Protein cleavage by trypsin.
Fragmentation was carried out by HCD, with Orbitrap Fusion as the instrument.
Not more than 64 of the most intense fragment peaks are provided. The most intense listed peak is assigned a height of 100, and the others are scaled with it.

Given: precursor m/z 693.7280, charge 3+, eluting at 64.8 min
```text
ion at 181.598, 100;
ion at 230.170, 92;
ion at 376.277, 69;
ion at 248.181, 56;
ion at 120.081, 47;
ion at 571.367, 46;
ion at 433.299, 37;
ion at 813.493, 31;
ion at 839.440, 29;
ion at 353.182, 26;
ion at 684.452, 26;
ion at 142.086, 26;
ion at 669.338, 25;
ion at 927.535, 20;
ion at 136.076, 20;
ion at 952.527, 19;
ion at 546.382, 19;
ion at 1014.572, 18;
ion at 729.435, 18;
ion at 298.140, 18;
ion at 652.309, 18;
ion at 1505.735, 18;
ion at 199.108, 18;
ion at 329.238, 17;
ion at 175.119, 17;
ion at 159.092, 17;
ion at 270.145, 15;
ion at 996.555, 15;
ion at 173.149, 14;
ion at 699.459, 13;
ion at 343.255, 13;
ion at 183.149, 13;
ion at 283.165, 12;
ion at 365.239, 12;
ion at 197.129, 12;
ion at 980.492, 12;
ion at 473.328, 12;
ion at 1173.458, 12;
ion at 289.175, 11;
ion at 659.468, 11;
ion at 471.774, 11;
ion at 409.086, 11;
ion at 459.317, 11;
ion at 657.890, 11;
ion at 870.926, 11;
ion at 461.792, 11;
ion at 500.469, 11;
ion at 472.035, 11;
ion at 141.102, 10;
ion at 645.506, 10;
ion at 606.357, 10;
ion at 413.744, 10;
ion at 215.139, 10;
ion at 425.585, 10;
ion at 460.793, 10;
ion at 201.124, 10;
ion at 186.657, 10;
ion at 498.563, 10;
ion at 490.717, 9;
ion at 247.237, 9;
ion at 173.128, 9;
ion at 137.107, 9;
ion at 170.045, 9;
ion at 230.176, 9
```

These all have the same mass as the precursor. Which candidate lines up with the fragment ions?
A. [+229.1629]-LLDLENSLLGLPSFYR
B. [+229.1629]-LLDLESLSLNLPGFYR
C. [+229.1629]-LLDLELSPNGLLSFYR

Option A.

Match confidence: almost certain, 99%
Ion assignments:
| m/z | ion |
|---|---|
| 175.119 | y1 |
| 669.338 | y5 |
| 839.440 | y7 |
| 952.527 | y8 |
| 343.255 | b1 |
| 571.367 | b3 |
| 684.452 | b4 |
| 813.493 | b5 |
| 927.535 | b6 |
| 1014.572 | b7 |
| 652.309 | y5-NH3 |
| 996.555 | b7-H2O |
| 120.081 | imm(F) |
| 136.076 | imm(Y) |
| 230.170 | tag ion |